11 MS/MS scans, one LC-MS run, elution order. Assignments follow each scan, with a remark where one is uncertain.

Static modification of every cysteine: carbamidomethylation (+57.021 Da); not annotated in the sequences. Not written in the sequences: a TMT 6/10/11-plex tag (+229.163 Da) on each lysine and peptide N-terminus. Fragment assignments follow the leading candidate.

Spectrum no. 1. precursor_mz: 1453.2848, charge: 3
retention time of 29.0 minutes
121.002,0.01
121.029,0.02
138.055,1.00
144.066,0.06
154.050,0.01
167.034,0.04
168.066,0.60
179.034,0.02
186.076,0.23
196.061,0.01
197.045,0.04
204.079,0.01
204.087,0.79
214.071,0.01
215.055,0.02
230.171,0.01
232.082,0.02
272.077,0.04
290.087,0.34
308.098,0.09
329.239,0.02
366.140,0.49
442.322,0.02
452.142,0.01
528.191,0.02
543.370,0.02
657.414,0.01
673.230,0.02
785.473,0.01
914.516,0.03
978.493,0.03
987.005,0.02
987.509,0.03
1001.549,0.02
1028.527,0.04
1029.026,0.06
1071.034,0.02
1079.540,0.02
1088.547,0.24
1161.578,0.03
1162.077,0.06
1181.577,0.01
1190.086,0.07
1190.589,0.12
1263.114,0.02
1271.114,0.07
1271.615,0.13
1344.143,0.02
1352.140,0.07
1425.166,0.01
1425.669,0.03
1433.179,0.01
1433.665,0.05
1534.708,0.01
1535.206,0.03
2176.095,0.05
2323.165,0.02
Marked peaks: b(1) 329.239 | b(2) 442.322 | b(3) 543.370 | b(4) 657.414 | b(5) 785.473 | b(6) 914.516 | b(7) 1001.549 | ox HexNAc fragment 138.055 | ox HexNAc fragment 144.066 | ox HexNAc-2H2O 168.066 | ox HexNAc-H2O 186.076 | ox HexNAc 204.087 | ox NeuGc-H2O 290.087 | ox NeuGc 308.098 | ox HexHexNAc 366.140 | ox Hex2HexNAc 528.191 | Y0++ 987.005 | Y1++ 1088.547 | Y1+Fuc++ 1161.578 | Y2++ 1190.086 | Y2+Fuc++ 1263.114 | Y3++ 1271.114 | Y4++ 1352.140 | Y1 2176.095 | intact tag 230.171 | Y0++ M+1 987.509 | Y1+Fuc++ M+1 1162.077 | Y2++ M+1 1190.589 | Y3++ M+1 1271.615
Rank 1: VLTNQESPYQN(+2382.82)HTGR picked at isotope +2
Confidence: fairly confident, 90%
Intensity explained: 88%; Bond coverage: 7 of 14; From protein: Complement C1q subcomponent subunit A (C1qa, P98086); Position in protein: 136-150

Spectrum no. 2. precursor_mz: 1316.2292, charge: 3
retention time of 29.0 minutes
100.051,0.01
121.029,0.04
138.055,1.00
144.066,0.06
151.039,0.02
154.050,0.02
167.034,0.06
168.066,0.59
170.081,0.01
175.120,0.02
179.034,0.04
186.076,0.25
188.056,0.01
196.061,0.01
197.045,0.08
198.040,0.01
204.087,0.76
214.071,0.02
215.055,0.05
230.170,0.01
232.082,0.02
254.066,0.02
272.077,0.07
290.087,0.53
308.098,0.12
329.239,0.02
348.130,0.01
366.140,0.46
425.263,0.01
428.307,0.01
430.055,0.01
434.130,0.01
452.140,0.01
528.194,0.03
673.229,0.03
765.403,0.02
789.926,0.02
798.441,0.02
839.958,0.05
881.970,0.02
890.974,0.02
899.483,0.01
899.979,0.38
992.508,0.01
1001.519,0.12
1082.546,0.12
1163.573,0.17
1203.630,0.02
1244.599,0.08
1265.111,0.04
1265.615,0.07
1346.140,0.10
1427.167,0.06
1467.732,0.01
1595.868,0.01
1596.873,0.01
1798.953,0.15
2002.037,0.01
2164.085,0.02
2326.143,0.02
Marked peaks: y(1) 175.120 | y(3) 425.263 | y(7) 765.403 | b(1) 329.239 | b(2) 428.307 | ox HexNAc fragment 138.055 | ox HexNAc fragment 144.066 | ox HexNAc-2H2O 168.066 | ox HexNAc-H2O 186.076 | ox HexNAc 204.087 | ox HexHexNAc 366.140 | ox Hex2HexNAc 528.194 | Y0++ 798.441 | Y1++ 899.979 | Y2++ 1001.519 | Y3++ 1082.546 | Y4++ 1163.573 | Y5++ 1244.599 | Y0 1595.868 | Y1 1798.953 | Y2 2002.037 | Y3 2164.085 | Y4 2326.143 | intact tag 230.170 | Y0 M+1 1596.873
Rank 1: VVNSTTGPGEHLR with an N-glycan of about 2351 Da, composition not settled
Confidence: fairly confident, 90%

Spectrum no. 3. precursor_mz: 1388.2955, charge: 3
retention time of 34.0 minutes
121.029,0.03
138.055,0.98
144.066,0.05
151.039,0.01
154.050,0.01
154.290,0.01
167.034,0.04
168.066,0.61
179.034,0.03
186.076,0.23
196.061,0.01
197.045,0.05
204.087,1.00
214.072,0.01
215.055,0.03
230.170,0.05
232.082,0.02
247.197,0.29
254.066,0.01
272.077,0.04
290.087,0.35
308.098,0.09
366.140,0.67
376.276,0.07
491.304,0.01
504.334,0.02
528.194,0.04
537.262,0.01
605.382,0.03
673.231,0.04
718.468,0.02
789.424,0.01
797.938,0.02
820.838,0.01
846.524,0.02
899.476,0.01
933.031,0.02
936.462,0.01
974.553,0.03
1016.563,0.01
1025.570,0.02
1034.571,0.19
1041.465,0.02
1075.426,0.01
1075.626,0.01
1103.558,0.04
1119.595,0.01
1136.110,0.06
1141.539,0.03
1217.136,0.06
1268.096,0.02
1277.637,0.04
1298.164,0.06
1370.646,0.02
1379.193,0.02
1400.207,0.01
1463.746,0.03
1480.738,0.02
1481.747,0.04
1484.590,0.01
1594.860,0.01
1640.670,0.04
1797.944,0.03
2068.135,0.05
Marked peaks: -
Rank 1: none found

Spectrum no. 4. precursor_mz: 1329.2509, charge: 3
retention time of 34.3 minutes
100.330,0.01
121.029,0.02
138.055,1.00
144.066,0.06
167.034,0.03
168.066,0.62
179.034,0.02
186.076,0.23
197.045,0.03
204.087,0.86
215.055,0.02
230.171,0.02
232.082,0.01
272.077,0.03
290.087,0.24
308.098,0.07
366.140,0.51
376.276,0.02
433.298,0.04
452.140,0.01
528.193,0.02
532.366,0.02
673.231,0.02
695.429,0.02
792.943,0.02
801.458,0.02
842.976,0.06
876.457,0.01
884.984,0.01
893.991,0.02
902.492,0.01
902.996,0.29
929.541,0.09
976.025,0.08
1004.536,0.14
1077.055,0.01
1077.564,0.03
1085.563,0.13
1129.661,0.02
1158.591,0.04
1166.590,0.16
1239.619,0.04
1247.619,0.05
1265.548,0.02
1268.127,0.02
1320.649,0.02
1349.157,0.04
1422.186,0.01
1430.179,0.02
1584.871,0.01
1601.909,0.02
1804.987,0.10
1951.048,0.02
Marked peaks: y(1) 376.276 | y(2) 433.298 | y(3) 532.366 | y(4) 695.429 | y(6) 929.541 | y(8) 1129.661 | ox HexNAc fragment 138.055 | ox HexNAc fragment 144.066 | ox HexNAc-2H2O 168.066 | ox HexNAc-H2O 186.076 | ox HexNAc 204.087 | ox NeuGc-H2O 290.087 | ox NeuGc 308.098 | ox HexHexNAc 366.140 | ox Hex2HexNAc 528.193 | Y0++ 801.458 | Y1++ 902.996 | Y1+Fuc++ 976.025 | Y2++ 1004.536 | Y2+Fuc++ 1077.564 | Y3++ 1085.563 | Y4++ 1166.590 | Y5++ 1247.619 | Y0 1601.909 | Y1 1804.987 | Y1+Fuc 1951.048 | intact tag 230.171
Rank 1: N(+2382.82)ESLPHYVGK picked at isotope +1
Confidence: fairly confident, 90%
Intensity explained: 89%; Bond coverage: 6 of 9; From protein: Cadherin-5 (Cdh5, P55284); Position in protein: 59-68

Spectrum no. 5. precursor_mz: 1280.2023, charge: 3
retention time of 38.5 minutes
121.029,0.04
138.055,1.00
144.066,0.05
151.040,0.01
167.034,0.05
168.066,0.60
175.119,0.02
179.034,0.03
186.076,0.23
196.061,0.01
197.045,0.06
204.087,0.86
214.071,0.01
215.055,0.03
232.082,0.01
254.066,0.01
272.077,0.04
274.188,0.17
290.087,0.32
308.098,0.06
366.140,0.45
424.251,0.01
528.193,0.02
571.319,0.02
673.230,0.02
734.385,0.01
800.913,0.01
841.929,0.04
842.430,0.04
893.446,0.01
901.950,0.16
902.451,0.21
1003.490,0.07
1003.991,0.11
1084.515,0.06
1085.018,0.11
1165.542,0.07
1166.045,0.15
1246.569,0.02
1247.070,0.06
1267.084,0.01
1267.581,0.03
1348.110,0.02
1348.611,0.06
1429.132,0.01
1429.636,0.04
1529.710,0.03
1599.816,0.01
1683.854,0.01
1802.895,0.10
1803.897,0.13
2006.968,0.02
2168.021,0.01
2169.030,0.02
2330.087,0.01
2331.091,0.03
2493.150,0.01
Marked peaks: y(1) 175.119 | y(2) 274.188 | b(2) 424.251 | b(3) 571.319 | b(4) 734.385 | ox HexNAc fragment 138.055 | ox HexNAc fragment 144.066 | ox HexNAc-2H2O 168.066 | ox HexNAc-H2O 186.076 | ox HexNAc 204.087 | ox NeuGc-H2O 290.087 | ox NeuGc 308.098 | ox HexHexNAc 366.140 | ox Hex2HexNAc 528.193 | Y1++ 901.950 | Y2++ 1003.490 | Y3++ 1084.515 | Y4++ 1165.542 | Y5++ 1246.569 | Y0 1599.816 | Y1 1802.895 | Y3 2168.021 | Y4 2330.087 | Y1++ M+1 902.451 | Y2++ M+1 1003.991 | Y3++ M+1 1085.018 | Y4++ M+1 1166.045 | Y5++ M+1 1247.070 | Y1 M+1 1803.897 | Y3 M+1 2169.030 | Y4 M+1 2331.091
Rank 1: GHFYYN(+2236.76)ISDVR picked at isotope +2
Confidence: fairly confident, 90%
Intensity explained: 88%; Bond coverage: 5 of 10; From protein: Phospholipid transfer protein (Pltp, P55065); Position in protein: 59-69

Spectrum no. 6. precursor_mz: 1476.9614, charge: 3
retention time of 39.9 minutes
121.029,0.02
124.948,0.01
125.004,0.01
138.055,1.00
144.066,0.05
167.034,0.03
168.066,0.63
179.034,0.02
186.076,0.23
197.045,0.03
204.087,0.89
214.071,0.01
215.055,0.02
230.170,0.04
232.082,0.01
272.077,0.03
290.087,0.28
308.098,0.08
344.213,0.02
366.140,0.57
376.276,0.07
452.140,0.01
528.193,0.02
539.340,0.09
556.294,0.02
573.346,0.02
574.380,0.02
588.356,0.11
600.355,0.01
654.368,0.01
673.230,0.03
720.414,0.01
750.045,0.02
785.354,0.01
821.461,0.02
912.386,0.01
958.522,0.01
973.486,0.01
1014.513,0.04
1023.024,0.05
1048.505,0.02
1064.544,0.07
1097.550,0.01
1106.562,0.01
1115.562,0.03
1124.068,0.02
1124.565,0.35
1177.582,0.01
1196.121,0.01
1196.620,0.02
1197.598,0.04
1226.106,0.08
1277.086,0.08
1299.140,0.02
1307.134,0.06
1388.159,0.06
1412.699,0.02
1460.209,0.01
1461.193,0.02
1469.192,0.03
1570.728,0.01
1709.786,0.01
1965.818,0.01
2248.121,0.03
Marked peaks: y(1) 376.276 | y(2) 539.340 | y(3) 654.368 | y(6) 973.486 | b(3) 573.346 | b(4) 720.414 | b(5) 821.461 | b(6) 958.522 | ox HexNAc fragment 138.055 | ox HexNAc fragment 144.066 | ox HexNAc-2H2O 168.066 | ox HexNAc-H2O 186.076 | ox HexNAc 204.087 | ox NeuGc-H2O 290.087 | ox NeuGc 308.098 | ox HexHexNAc 366.140 | ox Hex2HexNAc 528.193 | Y1+++ 750.045 | Y0++ 1023.024 | Y1++ 1124.565 | Y1+Fuc++ 1197.598 | Y2++ 1226.106 | Y2+Fuc++ 1299.140 | Y3++ 1307.134 | Y4++ 1388.159 | Y5++ 1469.192 | Y1 2248.121 | intact tag 230.170
Rank 1: LTEFTHN(+2382.82)STMDYK picked at isotope +1
Confidence: fairly confident, 90%
Intensity explained: 85%; Bond coverage: 8 of 12; From protein: Complement factor H (Cfh, P06909); Position in protein: 767-779

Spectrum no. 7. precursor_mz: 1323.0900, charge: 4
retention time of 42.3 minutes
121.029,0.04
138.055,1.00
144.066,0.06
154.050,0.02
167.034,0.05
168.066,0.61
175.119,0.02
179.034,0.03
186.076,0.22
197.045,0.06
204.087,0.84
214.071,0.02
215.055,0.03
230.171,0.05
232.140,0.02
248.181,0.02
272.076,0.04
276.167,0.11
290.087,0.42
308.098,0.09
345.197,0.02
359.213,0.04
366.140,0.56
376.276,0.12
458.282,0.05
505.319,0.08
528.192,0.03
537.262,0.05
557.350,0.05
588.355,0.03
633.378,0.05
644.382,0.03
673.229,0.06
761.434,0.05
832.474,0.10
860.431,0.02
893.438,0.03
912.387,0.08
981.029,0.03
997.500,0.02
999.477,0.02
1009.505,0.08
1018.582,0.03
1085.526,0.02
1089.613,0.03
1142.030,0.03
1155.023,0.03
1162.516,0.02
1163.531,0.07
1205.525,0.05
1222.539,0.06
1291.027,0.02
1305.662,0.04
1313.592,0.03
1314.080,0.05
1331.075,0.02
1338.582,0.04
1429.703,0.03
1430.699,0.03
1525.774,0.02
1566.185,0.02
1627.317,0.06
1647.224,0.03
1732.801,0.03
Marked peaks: y(1) 376.276 | y(2) 505.319 | y(3) 633.378 | y(4) 761.434 | y(5) 832.474 | y(7) 1018.582 | y(8) 1089.613 | ox HexNAc fragment 138.055 | ox HexNAc fragment 144.066 | ox HexNAc-2H2O 168.066 | ox HexNAc-H2O 186.076 | ox HexNAc 204.087 | ox NeuGc-H2O 290.087 | ox NeuGc 308.098 | ox HexHexNAc 366.140 | ox Hex2HexNAc 528.192 | Y0++ 1525.774 | Y1++ 1627.317 | intact tag 230.171
Rank 1: VSGQMHMQN(+2236.76)ITFQTEASVAQQEK picked at isotope +2
Confidence: fairly confident, 90%
Intensity explained: 72%; Bond coverage: 7 of 22; From protein: Inter alpha-trypsin inhibitor, heavy chain 4 (Itih4, A6X935); Position in protein: 509-531

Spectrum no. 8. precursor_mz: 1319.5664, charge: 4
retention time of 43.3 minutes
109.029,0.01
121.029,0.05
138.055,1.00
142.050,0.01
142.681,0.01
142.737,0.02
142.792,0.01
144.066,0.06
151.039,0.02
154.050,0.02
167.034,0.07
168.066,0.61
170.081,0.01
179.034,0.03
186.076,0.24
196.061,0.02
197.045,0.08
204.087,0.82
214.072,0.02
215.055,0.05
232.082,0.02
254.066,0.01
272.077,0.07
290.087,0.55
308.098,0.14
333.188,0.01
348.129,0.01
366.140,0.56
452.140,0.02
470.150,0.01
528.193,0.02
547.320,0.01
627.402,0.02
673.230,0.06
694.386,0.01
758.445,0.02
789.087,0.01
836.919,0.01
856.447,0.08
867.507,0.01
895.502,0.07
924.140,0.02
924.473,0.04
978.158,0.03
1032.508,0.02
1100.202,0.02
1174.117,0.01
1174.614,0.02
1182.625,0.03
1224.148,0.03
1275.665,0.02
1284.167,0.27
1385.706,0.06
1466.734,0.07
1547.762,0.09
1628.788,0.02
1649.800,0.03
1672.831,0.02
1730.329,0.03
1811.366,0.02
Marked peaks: y(3) 333.188 | y(5) 547.320 | y(6) 694.386 | b(4) 627.402 | b(5) 758.445 | b(6) 895.502 | a(6) 867.507 | ox HexNAc fragment 138.055 | ox HexNAc fragment 144.066 | ox HexNAc-2H2O 168.066 | ox HexNAc-H2O 186.076 | ox HexNAc 204.087 | ox NeuGc-H2O 290.087 | ox NeuGc 308.098 | ox HexHexNAc 366.140 | ox Hex2HexNAc 528.193 | Y1+++ 856.447 | Y2+++ 924.140 | Y3+++ 978.158 | Y0++ 1182.625 | Y1++ 1284.167 | Y2++ 1385.706 | Y3++ 1466.734 | Y4++ 1547.762 | Y5++ 1628.788 | Y2+++ M+1 924.473
Rank 1: LGVQMHPGQEIHN(+2908.98)FTLTGR picked at isotope +2
Confidence: fairly confident, 90%
Intensity explained: 85%; Bond coverage: 6 of 18; From protein: Leukemia inhibitory factor receptor (Lifr, P42703); Position in protein: 390-408

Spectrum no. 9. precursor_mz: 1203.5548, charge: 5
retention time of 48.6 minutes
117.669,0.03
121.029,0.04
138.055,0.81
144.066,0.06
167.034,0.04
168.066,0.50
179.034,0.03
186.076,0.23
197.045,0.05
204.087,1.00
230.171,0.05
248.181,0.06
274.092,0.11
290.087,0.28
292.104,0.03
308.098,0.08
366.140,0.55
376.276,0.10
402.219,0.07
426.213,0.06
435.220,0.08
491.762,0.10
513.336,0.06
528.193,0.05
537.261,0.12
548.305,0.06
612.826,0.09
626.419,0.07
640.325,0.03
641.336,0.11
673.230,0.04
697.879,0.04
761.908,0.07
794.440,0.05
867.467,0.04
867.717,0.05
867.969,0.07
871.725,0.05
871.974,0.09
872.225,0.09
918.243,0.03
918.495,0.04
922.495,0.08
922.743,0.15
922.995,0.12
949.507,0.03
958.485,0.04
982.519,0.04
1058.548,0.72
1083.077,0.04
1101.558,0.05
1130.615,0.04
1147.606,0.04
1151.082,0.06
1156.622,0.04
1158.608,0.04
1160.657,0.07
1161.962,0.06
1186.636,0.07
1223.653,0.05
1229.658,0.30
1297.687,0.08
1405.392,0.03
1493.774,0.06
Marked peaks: -
Rank 1: unknown

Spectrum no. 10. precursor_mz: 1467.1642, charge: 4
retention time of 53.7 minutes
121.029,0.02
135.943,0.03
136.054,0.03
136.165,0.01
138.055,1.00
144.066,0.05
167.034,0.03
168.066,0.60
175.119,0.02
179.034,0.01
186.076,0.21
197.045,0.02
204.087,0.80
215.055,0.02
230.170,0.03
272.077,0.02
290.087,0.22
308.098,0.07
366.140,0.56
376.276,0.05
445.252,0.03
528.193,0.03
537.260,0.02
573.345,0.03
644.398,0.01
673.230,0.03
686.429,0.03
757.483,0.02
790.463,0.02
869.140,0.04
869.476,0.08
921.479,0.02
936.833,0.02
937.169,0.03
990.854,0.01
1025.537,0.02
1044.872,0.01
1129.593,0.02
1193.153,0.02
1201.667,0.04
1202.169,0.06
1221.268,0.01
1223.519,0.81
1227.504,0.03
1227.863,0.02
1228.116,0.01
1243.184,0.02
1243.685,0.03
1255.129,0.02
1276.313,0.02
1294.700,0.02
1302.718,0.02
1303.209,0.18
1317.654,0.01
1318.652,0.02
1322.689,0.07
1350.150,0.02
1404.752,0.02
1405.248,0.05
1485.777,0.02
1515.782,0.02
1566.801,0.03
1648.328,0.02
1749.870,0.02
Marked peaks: y(1) 376.276 | y(5) 790.463 | b(4) 644.398 | b(5) 757.483 | ox HexNAc fragment 138.055 | ox HexNAc fragment 144.066 | ox HexNAc-2H2O 168.066 | ox HexNAc-H2O 186.076 | ox HexNAc 204.087 | ox HexHexNAc 366.140 | ox Hex2HexNAc 528.193 | Y1+++ 869.140 | Y2+++ 936.833 | Y3+++ 990.854 | Y4+++ 1044.872 | Y0++ 1201.667 | Y1++ 1303.209 | Y2++ 1404.752 | Y3++ 1485.777 | Y4++ 1566.801 | intact tag 230.170 | Y1+++ M+1 869.476 | Y2+++ M+1 937.169 | Y0++ M+1 1202.169 | Y2++ M+1 1405.248
Rank 1: GLMLLLNDTQHFSNNVK with an N-glycan of about 3463 Da, composition not settled
Confidence: fairly confident, 90%

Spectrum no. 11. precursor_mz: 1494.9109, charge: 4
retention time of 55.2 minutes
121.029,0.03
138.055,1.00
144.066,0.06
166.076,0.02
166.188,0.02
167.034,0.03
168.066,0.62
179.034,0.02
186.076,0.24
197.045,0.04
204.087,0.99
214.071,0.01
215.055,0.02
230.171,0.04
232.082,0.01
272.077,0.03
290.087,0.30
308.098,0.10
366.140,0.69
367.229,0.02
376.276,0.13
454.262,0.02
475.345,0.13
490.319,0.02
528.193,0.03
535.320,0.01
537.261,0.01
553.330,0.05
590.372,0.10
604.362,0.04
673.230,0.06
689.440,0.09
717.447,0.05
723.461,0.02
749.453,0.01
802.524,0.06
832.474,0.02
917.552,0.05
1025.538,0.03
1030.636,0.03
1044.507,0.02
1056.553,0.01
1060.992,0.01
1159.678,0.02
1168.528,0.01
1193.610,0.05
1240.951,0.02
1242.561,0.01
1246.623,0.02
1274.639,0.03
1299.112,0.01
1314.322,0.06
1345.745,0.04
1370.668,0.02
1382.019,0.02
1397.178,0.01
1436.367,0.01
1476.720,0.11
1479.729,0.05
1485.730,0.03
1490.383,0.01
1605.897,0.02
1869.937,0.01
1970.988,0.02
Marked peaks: y(1) 376.276 | y(2) 475.345 | y(3) 590.372 | y(4) 689.440 | y(5) 802.524 | y(6) 917.552 | y(7) 1030.636 | y(8) 1159.678 | y(10) 1345.745 | y(12) 1605.897 | b(1) 367.229 | b(2) 454.262 | b(3) 553.330 | b(5) 749.453 | b(7) 1056.553 | b(8) 1193.610 | b(3)-H2O 535.320 | ox HexNAc fragment 138.055 | ox HexNAc fragment 144.066 | ox HexNAc-2H2O 168.066 | ox HexNAc-H2O 186.076 | ox HexNAc 204.087 | ox NeuGc-H2O 290.087 | ox NeuGc 308.098 | ox HexHexNAc 366.140 | ox Hex2HexNAc 528.193 | Y0+++ 1246.623 | Y1+++ 1314.322 | Y2+++ 1382.019 | Y1++ 1970.988 | intact tag 230.171
Rank 1: HSVPVFCHPSFYN(+2236.76)DTDFLGEELDIVDVK picked at isotope +2
Confidence: fairly confident, 90%
Intensity explained: 86%; Bond coverage: 16 of 27; From protein: Coagulation factor XI (F11, Q91Y47); Position in protein: 285-312

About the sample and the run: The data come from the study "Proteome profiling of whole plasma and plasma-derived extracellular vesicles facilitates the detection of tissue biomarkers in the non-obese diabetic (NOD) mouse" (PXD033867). The sample originates from Mus musculus. Sample details: strain: NOD; fraction: HiRIEF fraction 02. enzyme=trypsin. The measurements used Q Exactive HF as the mass spectrometer and HCD for fragmentation.